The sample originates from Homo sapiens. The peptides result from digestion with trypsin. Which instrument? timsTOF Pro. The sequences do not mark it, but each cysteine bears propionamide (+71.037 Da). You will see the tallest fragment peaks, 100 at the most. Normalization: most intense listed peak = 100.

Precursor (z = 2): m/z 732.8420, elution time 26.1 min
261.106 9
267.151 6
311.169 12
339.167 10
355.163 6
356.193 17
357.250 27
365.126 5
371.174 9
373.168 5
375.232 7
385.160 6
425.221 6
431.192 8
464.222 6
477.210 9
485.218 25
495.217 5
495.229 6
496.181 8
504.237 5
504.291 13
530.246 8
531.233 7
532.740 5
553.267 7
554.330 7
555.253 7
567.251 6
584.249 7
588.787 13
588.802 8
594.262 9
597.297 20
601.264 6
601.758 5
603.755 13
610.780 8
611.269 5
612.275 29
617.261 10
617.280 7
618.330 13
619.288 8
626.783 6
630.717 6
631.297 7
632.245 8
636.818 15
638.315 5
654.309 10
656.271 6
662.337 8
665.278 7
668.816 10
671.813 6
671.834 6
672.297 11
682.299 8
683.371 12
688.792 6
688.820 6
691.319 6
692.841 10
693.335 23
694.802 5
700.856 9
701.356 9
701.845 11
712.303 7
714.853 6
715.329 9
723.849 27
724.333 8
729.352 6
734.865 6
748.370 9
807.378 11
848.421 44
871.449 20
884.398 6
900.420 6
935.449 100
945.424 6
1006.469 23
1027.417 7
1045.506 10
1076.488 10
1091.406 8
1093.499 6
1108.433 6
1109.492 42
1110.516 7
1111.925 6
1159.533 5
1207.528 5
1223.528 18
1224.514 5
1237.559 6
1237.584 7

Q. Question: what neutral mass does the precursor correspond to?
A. A neutral mass of 1463.669 Da follows from (m/z − 1.00728) × 2.

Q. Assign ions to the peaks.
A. 357.250 [y3], 504.291 [y4], 618.330 [y5], 848.421 [y7], 935.449 [y8], 1109.492 [y9], 555.253 [y9²⁺], 1223.528 [y10], 612.275 [y10²⁺], 668.816 [y11²⁺], 356.193 [b4], 530.246 [b5], 617.280 [b6], 1108.433 [b10], 554.330 [y5-CH4SO], 683.371 [y6-CH4SO], 729.352 [y6-H2O], 871.449 [y8-CH4SO], 1045.506 [y9-CH4SO], 603.755 [y10-NH3²⁺], 636.818 [y11-CH4SO²⁺], 688.820 [y12-NH3²⁺], 339.167 [b4-NH3], 1091.406 [b10-NH3], 723.849 [precursor-H2O²⁺], 724.333 [precursor-NH3²⁺]

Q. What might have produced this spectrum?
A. AGLNCSTENM(+15.99)PIK
Reliability: 99%
Other candidates: none found
Probably co-isolated: DLSGSAQNSGCLSR (2+, m/z 733.34): 693.335 [y6], 807.378 [y7], 1006.469 [y9], 1237.559 [y12]